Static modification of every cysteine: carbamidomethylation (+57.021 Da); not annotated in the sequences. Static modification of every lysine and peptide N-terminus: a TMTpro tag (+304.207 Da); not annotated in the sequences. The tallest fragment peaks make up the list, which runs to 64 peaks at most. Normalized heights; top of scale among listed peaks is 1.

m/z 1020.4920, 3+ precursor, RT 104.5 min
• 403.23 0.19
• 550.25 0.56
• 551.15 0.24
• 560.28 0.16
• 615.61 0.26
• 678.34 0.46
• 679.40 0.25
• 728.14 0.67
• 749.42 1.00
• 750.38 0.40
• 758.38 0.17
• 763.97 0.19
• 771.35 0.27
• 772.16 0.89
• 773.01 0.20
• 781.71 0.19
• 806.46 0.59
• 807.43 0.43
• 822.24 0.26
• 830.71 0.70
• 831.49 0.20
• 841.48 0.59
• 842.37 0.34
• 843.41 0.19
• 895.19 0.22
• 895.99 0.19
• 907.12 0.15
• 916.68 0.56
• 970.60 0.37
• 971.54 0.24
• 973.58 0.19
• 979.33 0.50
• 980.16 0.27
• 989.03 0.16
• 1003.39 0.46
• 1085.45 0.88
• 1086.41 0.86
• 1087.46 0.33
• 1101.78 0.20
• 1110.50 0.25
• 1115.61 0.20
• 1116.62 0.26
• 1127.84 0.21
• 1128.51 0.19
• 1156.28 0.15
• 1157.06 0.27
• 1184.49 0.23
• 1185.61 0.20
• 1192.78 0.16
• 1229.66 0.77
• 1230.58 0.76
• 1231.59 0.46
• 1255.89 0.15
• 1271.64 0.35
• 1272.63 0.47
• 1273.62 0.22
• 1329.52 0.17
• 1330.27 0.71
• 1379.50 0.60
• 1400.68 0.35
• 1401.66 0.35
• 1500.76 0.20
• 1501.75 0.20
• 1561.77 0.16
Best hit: SQTQGPPDNPSFVESVDEYQFVER (0.99)
PTMs: only the fixed ones
Bonds covered: 13 of 23
Protein match: Large ribosomal subunit protein mL49 (Mrpl49, A0A8I6AG94)
Observed mass: 3058.454 Da
Peptide ends: one end was not made by the enzyme
Explained peaks: y3 403.23, y4 550.25, y4 M+1 551.15, y5 678.34, y5 M+1 679.40, b4 749.42, b12-H2O²⁺ 772.16, b5 806.46, b13²⁺ 830.71, y6 841.48, y6 M+1 842.37, b14²⁺ 895.19, y15-H2O²⁺ 907.12, y7 970.60, y7 M+1 971.54, y8 1085.45, b18²⁺ 1110.50, b8 1115.61, y19²⁺ 1127.84, y20²⁺ 1156.28, y9 1184.49, y9 M+1 1185.61, b9 1229.66, b20²⁺ 1255.89, y10 1271.64, b21²⁺ 1329.52, y11 1400.68, y11 M+1 1401.66

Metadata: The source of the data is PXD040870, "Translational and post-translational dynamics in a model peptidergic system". The sample was sourced from Rattus norvegicus. Enzymatic digestion was performed using trypsin. Instrument: Orbitrap Fusion Lumos; fragmentation: CID. Low-resolution MS/MS; allow 0.5 m/z on fragment masses.